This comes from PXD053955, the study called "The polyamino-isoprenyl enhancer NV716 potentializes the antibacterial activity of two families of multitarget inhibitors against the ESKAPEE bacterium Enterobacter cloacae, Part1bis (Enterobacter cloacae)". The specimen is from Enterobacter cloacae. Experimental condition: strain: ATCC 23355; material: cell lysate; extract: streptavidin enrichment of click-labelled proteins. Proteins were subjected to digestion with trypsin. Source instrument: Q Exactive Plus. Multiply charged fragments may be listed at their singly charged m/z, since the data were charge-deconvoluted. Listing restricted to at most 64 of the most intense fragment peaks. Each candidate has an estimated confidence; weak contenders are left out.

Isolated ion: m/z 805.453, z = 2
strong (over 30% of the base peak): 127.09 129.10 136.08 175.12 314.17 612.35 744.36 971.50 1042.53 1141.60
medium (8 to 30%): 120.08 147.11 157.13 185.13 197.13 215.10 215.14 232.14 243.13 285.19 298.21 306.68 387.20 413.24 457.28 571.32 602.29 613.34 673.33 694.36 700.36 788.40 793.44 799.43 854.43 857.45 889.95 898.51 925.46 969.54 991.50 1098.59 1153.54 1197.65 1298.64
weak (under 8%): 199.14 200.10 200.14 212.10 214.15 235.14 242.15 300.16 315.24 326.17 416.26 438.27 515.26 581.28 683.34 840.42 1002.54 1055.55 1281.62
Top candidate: unidentified
Measured neutral mass: 1608.891 Da